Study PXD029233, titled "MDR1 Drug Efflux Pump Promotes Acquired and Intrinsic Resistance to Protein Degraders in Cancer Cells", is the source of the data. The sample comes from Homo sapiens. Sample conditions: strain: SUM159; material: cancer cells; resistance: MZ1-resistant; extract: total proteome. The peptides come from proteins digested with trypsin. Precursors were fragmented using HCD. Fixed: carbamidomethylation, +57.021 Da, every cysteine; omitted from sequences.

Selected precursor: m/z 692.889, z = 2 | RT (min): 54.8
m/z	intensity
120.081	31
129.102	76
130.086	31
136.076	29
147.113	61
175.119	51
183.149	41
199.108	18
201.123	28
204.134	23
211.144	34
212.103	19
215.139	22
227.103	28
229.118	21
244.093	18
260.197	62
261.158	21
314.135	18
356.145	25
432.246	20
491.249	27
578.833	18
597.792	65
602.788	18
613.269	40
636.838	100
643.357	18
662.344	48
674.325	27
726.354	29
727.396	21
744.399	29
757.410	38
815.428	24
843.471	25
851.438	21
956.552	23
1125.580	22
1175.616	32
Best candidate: VEGTLKGPEVDLK, 90%
Modifications: none; Calculated monoisotopic mass: 1383.7609 Da; Matched intensity: 29%; Bonds covered: 5 of 12; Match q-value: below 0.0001; Protein match: Neuroblast differentiation-associated protein AHNAK (AHNAK, Q09666); Location: 4874-4886; Protein's organism: Homo sapiens; Precursor neutral mass: 1383.763 Da; Residues the ladder does not order: G3-K6, G7-D11
Matched peaks: y1-H2O 129.102, y2 260.197, y1 147.113, y7 757.410, y1-NH3 130.086, a2 201.123, b11 1125.580, b2 229.118, y12 2+ 643.357, y11 2+ 578.833